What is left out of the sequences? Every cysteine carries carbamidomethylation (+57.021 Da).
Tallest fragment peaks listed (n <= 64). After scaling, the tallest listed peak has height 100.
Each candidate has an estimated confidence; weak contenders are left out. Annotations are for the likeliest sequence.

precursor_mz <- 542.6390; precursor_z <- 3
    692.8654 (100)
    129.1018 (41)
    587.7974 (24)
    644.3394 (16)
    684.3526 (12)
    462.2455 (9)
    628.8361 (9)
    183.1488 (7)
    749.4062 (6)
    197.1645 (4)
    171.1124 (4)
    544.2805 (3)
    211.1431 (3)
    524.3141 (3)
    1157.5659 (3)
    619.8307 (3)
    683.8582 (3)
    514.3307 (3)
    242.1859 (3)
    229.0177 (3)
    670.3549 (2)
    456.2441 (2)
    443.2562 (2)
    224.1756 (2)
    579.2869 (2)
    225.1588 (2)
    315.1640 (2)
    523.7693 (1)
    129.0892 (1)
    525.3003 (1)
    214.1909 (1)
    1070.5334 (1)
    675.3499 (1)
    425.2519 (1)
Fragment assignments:
544.2805 y9(2+)
587.7974 y10(2+)
644.3394 y11(2+)
692.8654 y12(2+)
462.2455 y12(3+)
749.4062 y13(2+)
242.1859 b2
1070.5334 y9-NH3
1157.5659 y10-NH3
579.2869 y10-NH3(2+)
683.8582 y12-H2O(2+)
684.3526 y12-NH3(2+)
224.1756 b2-H2O
225.1588 b2-NH3
214.1909 a2
183.1488 int(IP-CO)
211.1431 int(IP)
Best hit: KIPLSGSNQEIRRQ
Reliability: 90%
Monoisotopic mass: 1624.9009 Da; Precursor error: -3.5 ppm; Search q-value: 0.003

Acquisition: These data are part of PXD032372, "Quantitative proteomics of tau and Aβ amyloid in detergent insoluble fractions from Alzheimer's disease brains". Derived from Homo sapiens. Conditions of this sample: material: frontal cortex; clinical group: Alzheimer's disease. Cleaved with Lys-N. Precursors were fragmented using HCD; instrument: Orbitrap Eclipse.